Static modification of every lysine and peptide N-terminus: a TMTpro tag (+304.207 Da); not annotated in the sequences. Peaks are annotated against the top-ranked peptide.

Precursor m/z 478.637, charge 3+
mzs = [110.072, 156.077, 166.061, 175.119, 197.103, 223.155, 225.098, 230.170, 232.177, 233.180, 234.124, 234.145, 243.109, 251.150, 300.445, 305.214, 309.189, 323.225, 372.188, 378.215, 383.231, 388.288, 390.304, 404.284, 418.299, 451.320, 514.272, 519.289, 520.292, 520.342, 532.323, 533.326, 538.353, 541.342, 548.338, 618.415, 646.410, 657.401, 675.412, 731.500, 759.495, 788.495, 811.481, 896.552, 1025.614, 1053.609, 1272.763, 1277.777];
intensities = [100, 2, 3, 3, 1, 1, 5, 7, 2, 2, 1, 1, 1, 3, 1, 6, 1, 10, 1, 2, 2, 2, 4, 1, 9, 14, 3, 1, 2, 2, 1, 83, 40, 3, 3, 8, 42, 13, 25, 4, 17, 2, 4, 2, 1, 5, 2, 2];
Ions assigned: {"110.072": "Imm-H", "197.103": "internal-HS-CO", "223.155": "internal-IH-CO", "225.098": "internal-HS", "251.150": "internal-IH", "305.214": "tag ion", "390.304": "a(1)+", "418.299": "b(1)+", "451.320": "y(1)+", "520.342": "y(2)-H2O+", "533.326": "b(2)+", "538.353": "y(2)+", "618.415": "a(3)+", "646.410": "b(3)+", "657.401": "y(3)-H2O+", "675.412": "y(3)+", "731.500": "a(4)+", "759.495": "b(4)+", "788.495": "y(4)+", "896.552": "b(5)+"}
Likeliest peptide: IDIIHSK (secure)
Mods: only the fixed ones | Formula: C53[13C]14H114N12[15N]4O17 | Bond coverage: 6 of 6 | Stretches of unproven order: none

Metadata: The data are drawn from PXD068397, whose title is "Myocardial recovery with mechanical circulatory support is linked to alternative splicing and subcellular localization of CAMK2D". The biological source of the sample is Homo sapiens. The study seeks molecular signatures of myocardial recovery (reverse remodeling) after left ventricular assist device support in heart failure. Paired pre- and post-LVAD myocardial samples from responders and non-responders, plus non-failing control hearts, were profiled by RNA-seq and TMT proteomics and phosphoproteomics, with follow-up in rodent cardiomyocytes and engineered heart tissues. Proteins were subjected to digestion with trypsin. Instrument | Q Exactive HF-X. The peak lists were processed by MaxQuant, which moves fragments of known charge to their 1+ m/z.